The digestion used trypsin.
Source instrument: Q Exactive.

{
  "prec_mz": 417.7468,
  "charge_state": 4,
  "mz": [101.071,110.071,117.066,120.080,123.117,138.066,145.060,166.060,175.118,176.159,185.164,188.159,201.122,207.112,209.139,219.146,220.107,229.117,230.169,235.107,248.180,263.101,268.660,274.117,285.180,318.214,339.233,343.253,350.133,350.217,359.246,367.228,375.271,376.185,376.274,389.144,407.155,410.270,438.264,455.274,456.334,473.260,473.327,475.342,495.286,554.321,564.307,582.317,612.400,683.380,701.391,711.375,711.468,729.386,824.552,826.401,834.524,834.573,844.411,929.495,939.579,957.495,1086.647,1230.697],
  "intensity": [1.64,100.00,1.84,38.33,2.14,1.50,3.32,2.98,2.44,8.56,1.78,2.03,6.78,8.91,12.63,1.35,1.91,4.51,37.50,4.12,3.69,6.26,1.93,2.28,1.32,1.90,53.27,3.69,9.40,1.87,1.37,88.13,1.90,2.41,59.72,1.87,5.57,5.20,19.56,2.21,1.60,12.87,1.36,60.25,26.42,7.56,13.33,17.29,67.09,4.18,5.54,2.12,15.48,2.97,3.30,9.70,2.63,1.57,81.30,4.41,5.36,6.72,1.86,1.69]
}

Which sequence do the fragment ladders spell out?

A precursor at m/z 417.7468 with charge 4+ means a neutral mass of 1666.958 Da.

y ions: C-terminus first, starting mass water plus a proton (19.018):
y1 376.274: +357.256 = K(+229.16)
y2 475.342: +99.068 = V
y3 612.400: +137.058 = H
y4 711.468: +99.068 = V
y5 824.552: +113.084 = L/I
y6 939.579: +115.027 = D
y7 1086.647: +147.068 = F
y9 1230.697: +144.050 = perhaps G + S (order unknown)
From the last y ion to the whole peptide (MH+): 437.27 = perhaps A + H, after taking off the terminal +229.16 (order unknown)

b series, read from the N-terminus, beginning at a proton (1.007):
b1 367.228: +366.221 = H with the terminal +229.16
b2 438.264: +71.036 = A
b3 495.286: +57.022 = G
b4 582.317: +87.031 = S
b5 729.386: +147.069 = F
b6 844.411: +115.025 = D
b7 957.495: +113.084 = L/I

We match the spectrum to (+229.16)-HAGSFDIVHVK(+229.16), calculated mass 1666.956 Da. The ladders do not distinguish L from I.

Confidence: near certain
Annotation:
110.071 Imm-H
367.228 b1
844.411 b6
612.400 y3
475.342 y2
376.274 y1
339.233 a1
120.080 Imm-F
230.169 intact tag
495.286 b3
438.264 b2
582.317 b4
711.468 y4
564.307 b4-H2O
826.401 b6-H2O
350.133 internal SFD
207.112 internal SF-CO
554.321 a4
201.122 internal DI-CO
957.495 b7
263.101 internal FD
407.155 internal GSFD
701.391 a5
939.579 y6
410.270 a2
229.117 internal DI
929.495 a7
235.107 internal SF
145.060 internal GS
824.552 y5
729.386 b5
376.185 internal FDI
711.375 b5-H2O
350.217 internal IVH
1086.647 y7
117.066 internal GS-CO
1230.697 y9
359.246 y1-NH3